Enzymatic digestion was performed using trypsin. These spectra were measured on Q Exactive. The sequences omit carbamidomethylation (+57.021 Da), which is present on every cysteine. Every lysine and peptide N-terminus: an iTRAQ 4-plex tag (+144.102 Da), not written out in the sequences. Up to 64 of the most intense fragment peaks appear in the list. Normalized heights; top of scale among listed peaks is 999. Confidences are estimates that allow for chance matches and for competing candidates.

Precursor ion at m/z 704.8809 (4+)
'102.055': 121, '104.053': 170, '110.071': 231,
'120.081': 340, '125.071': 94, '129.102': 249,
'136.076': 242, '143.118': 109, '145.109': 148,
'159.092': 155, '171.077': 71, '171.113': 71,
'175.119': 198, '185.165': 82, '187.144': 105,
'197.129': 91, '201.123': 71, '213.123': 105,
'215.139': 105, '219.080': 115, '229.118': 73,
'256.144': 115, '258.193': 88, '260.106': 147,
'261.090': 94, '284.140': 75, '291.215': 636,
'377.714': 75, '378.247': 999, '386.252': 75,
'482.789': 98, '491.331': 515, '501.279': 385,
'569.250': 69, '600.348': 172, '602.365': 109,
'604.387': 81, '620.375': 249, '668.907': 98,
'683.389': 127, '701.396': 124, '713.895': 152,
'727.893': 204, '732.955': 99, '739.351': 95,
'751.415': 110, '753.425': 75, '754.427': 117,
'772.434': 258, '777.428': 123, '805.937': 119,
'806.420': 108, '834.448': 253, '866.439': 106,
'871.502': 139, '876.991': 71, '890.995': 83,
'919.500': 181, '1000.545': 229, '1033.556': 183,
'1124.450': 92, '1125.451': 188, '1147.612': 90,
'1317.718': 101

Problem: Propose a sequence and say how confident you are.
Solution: LGADVTAVEFLGHVGGIGIDMEISK (confidence 99%)

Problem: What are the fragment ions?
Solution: 378.247 is y2+ | 291.215 is y1+ | 491.331 is y3+ | 501.279 is b4+ | 120.081 is imm(F) | 772.434 is b7+ | 834.448 is b16++ | 620.375 is y4+ | 110.071 is imm(H) | 1000.545 is b9+ | 727.893 is b13++ | 1033.556 is b20++ | 919.500 is b18++ | 600.348 is b5+ | 104.053 is imm(M) | 145.109 is whole tag | 871.502 is b8+ | 683.389 is b6-H2O+ | 701.396 is b6+ | 777.428 is b14++ | 102.055 is imm(E) | 805.937 is b15++ | 754.427 is b7-H2O+ | 751.415 is y5+ | 602.365 is y4-H2O+ | 143.118 is int AV-CO | 866.439 is y6+ | 1317.718 is b12+ | 261.090 is int ME | 1147.612 is b10+ | 258.193 is b1+ | 890.995 is b17++ | 386.252 is b3+ | 229.118 is int VE | 171.113 is int AV | 201.123 is int VT

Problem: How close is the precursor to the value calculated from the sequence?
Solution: The computed m/z is 704.8831; the error is therefore -3.1 ppm.

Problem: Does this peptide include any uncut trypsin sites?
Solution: No missed cleavages.